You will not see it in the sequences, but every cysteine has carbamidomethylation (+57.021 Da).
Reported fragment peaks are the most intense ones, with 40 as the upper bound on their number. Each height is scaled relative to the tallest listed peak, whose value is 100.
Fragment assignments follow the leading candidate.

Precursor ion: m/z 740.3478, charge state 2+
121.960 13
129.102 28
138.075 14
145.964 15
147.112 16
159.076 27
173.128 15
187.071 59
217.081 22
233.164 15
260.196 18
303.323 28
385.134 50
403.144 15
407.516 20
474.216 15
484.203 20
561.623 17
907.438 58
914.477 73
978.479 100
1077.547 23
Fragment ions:
147.112,y1+
260.196,y2+
907.438,y7+
978.479,y8+
1077.547,y9+
187.071,b2+
403.144,b4+
129.102,y1-H2O+
914.477,y8-CH4SO+
385.134,b4-H2O+
484.203,b5-H2O+
159.076,a2+
217.081,internal DT
Peptide: GEDTVAEEM(+15.99)EIIK
Confidence in the match: 0.99
Competing matches: -
Formula: C61H102N14O26S; Monoisotopic mass: 1478.6810 Da; Backbone bonds with an ion: 6 of 12; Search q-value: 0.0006; From protein: Acetyl-coenzyme A synthetase (acsA, B9L9V3); Stretches of unproven order: G1-E2, D3-T4, E7-I11

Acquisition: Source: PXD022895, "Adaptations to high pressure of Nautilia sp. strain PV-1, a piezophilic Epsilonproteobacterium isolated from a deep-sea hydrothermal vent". Organism(s): Nautilia sp. PV-1. Experimental condition: strain: PV-1; material: cells; genome: NZ_CP026530. Proteolysis was carried out with trypsin. MS/MS acquired on Q Exactive HF.